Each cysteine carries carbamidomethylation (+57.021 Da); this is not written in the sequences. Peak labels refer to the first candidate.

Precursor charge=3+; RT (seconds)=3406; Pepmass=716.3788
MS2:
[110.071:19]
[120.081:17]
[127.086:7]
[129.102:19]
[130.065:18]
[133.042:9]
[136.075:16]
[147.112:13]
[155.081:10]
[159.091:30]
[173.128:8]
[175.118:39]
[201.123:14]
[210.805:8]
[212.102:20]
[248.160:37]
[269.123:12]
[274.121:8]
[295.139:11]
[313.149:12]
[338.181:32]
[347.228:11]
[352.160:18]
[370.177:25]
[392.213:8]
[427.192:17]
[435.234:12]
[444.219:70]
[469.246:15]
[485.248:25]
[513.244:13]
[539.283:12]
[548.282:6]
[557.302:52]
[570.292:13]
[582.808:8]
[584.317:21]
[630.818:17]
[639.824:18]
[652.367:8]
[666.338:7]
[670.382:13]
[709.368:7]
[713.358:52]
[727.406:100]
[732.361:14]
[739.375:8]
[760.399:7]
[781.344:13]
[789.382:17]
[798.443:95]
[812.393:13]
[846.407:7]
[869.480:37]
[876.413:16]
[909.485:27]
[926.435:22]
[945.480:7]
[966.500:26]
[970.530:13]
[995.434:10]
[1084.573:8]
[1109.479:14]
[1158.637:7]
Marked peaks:
175.118: y1 +R
444.219: y4 +PGD
557.302: y5 +L
670.382: y6 +I
727.406: y7 +G
798.443: y8 +A
869.480: y9 +A
970.530: y10 +T
1084.573: y11 +N
201.123: b2 +TV
338.181: b3 +H
485.248: b4 +F
584.317: b5 +V
713.358: b6 +E
909.485: b8 +PV
966.500: b9 +G
639.824: b12^2+ +PNT
739.375: b15^2+ +AAG
427.192: y4-NH3
709.368: y15-NH3^2+
630.818: b12-H2O^2+
666.338: b13-H2O^2+
173.128: a2
127.086: internal GP-CO
155.081: internal GP
212.102: internal PN
269.123: internal GPN
295.139: internal PNT-H2O
313.149: internal PNT
513.244: internal HFVE
110.071: immonium H
120.081: immonium F
Likeliest peptide: TVHFVEPVGPNTAAGILPGDR
Probability correct: 99%
Runners-up: none close
Modifications: none
Mass error: -1.2 ppm
Matched intensity: 65%
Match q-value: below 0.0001
Order not shown by the fragments: T1-V2, P7-V8, P18-D20

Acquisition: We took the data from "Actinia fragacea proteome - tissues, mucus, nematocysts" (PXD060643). organism=Actinia fragacea. Conditions of this sample: material: nematocysts; extract: SDT buffer protein extract, trypsin digest. The protease here was trypsin. The peptides were measured on Q Exactive HF.